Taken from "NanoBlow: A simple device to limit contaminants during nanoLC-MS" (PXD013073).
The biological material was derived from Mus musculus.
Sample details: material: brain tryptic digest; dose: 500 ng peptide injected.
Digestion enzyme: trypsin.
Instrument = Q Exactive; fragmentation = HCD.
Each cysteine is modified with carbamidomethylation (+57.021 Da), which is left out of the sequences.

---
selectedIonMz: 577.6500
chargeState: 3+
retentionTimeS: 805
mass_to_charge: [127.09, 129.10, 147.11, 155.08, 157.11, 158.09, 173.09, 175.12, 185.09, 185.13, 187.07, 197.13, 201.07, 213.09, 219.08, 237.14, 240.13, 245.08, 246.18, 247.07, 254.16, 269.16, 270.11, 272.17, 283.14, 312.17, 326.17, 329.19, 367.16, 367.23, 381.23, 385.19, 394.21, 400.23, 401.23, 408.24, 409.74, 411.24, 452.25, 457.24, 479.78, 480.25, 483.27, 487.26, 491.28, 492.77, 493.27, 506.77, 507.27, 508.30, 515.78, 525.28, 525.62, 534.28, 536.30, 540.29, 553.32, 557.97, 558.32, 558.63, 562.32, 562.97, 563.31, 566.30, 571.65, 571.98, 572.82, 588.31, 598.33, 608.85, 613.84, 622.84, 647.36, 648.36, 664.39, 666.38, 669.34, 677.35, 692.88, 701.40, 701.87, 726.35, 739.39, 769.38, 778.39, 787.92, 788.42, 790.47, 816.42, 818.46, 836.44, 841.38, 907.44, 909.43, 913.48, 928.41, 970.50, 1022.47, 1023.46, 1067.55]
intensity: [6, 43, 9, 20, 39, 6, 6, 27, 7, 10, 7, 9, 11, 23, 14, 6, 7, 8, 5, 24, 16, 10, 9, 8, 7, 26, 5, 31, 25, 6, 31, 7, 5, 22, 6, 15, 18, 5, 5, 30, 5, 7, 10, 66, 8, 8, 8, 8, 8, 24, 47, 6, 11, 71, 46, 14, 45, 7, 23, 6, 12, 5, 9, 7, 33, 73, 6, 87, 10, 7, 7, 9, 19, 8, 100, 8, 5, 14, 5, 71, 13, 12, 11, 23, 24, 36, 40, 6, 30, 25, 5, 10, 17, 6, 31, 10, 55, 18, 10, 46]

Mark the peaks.
b6 = 664.39, y6 = 588.31, precursor-NH3+++ = 571.98, y7 = 701.40, y11++ = 534.28, y5 = 487.26, y10 = 970.50, b10++ = 515.78, y11 = 1067.55, b5 = 536.30, y16++ iso1 = 788.42, y1-H2O = 157.11, y16++ = 787.92, precursor-H2O+++ = 571.65, y9 = 913.48, b7++ = 381.23, y3 = 329.19, y8 = 816.42, y9++ = 457.24, y1 = 175.12, y3-NH3 = 312.17, b8 = 818.46, int. PGPD = 367.16, int. PD = 213.09, y4 = 400.23, int. PG = 155.08, b6-NH3 = 647.36, b8++ = 409.74, b2 = 254.16, b4 = 408.24, b14++ = 701.87, y16+++ = 525.62, y15++ = 739.39, y12++ = 598.33, b12++ = 622.84, b11-H2O++ = 563.31, int. GPD = 270.11, b10-H2O++ iso1 = 507.27, b10-H2O++ = 506.77, int. PGQ = 283.14, b12-H2O++ = 613.84, int. PD-CO = 185.09, int. PGPDL = 480.25, b2-NH3 = 237.14, y11-H2O++ = 525.28, int. PG-CO = 127.09, a8 = 790.47, y1-NH3 = 158.09, b14-H2O++ = 692.88, int. PDL = 326.17, int. PGQK = 411.24

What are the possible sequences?
RPPGQKPGPDLTSAPGR (very high, 99%)
Probable co-eluting peptide: GGLSDGEGPPGGR/2 at m/z 578.28, with y5 = 483.27, y6 = 540.29, y7 = 669.34, y8 = 726.35, y9 = 841.38, y10 = 928.41